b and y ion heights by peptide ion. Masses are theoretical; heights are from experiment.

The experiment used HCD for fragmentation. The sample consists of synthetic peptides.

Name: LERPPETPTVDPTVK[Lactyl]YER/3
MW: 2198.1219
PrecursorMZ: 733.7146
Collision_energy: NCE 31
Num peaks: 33
175.119 232 y(1)
304.162 54 y(2)
334.174 83 y(4)^2
361.695 32 b(6)^2
383.708 56 y(5)^2
399.235 262 b(3)
412.219 148 b(7)^2
460.745 77 b(8)^2
467.225 151 y(3)
482.759 572 y(7)^2
496.288 7 b(4)
511.269 146 b(9)^2
540.272 139 y(8)^2
560.803 64 b(10)^2
593.341 22 b(5)
640.330 19 y(10)^2
666.843 25 b(12)^2
667.341 330 y(4)
717.367 70 b(13)^2
722.383 234 b(6)
766.409 122 y(5)
823.431 509 b(7)
852.428 32 y(14)^2
867.457 257 y(6)
948.491 465 b(16)^2
964.510 999 y(7)
1021.531 172 b(9)
1079.537 322 y(8)
1120.600 43 b(10)
1178.605 91 y(9)
1235.627 156 b(11)
1279.653 30 y(10)
1376.706 52 y(11)

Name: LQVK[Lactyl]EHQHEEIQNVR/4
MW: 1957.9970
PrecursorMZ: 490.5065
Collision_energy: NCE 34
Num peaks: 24
175.119 531 y(1)
242.150 446 b(2)
274.187 169 y(2)
315.190 35 y(5)^2
341.218 50 b(3)
388.230 703 y(3)
512.762 210 y(8)^2
516.289 999 y(4)
536.780 79 b(8)^2
540.269 134 y(12)^3
573.292 283 y(13)^3
576.791 56 y(9)^2
601.302 79 b(9)^2
629.373 515 y(5)
645.321 377 y(10)^2
665.823 262 b(10)^2
709.842 238 y(11)^2
722.365 40 b(11)^2
758.416 413 y(6)
809.900 590 y(12)^2
859.434 64 y(13)^2
887.458 426 y(7)
1024.517 313 y(8)
1152.576 114 y(9)

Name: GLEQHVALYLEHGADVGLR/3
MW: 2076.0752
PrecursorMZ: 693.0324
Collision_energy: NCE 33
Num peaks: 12
171.113 31 b(2)
175.119 189 y(1)
288.203 112 y(2)
300.155 71 b(3)
428.214 27 b(4)
565.273 77 b(5)
664.341 25 b(6)
735.378 999 b(7)
817.402 31 b(15)^2
825.442 14 y(15)^2
848.462 706 b(8)
895.447 494 b(17)^2

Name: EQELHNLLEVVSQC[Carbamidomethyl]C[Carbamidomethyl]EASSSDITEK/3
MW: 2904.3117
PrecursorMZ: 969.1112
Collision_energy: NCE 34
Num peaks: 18
147.113 452 y(1)
258.108 218 b(2)
276.155 162 y(2)
377.203 570 y(3)
490.287 315 y(4)
553.777 292 b(9)^2
605.314 261 y(5)
751.337 195 b(6)
779.378 445 y(7)
864.421 366 b(7)
866.410 618 y(8)
937.447 593 y(9)
1066.490 404 y(10)
1106.548 999 b(9)
1205.616 511 b(10)
1226.521 482 y(11)
1386.551 209 y(12)
1601.642 296 y(14)